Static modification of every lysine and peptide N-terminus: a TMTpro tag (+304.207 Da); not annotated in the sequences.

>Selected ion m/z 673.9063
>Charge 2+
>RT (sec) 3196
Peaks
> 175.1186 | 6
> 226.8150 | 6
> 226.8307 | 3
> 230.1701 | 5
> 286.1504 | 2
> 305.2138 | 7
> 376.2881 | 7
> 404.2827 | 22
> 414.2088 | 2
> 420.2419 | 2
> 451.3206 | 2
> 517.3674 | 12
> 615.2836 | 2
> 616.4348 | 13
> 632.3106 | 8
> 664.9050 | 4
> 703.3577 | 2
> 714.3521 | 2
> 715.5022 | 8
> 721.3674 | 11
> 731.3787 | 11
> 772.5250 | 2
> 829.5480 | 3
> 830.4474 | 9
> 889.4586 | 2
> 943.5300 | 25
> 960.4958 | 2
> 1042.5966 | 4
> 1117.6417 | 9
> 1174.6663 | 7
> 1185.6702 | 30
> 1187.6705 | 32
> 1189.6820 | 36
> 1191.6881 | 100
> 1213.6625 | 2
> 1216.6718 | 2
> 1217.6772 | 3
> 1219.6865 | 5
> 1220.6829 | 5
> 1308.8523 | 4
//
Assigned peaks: y(10) = 943.5300, b(1) = 404.2827, b(3) = 616.4348, b(2) = 517.3674, y(8) = 731.3787, y(9) = 830.4474, b(4) = 715.5022, y(7) = 632.3106, a(1) = 376.2881, intact tag = 305.2138, y(1) = 175.1186, parent-H2O++ = 664.9050, b(6) = 829.5480, b(5) = 772.5250, y(3)-NH3 = 286.1504, y(7)-NH3 = 615.2836, y(8)-NH3 = 714.3521, y(4)-NH3 = 414.2088
Best match: VLVVGGSQGAR
Match confidence: almost certain
Mods: only the fixed ones; Elemental formula: C52[13C]7H104N16[15N]2O17; Calculated monoisotopic mass: 1345.8002 Da; Mass error: -1.6 ppm; Explained intensity: 34%; Precursor neutral mass: 1345.798 Da; Residues the ladder does not order: S7-A10

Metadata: Digestion enzyme: trypsin. Data were collected on Orbitrap Fusion Lumos.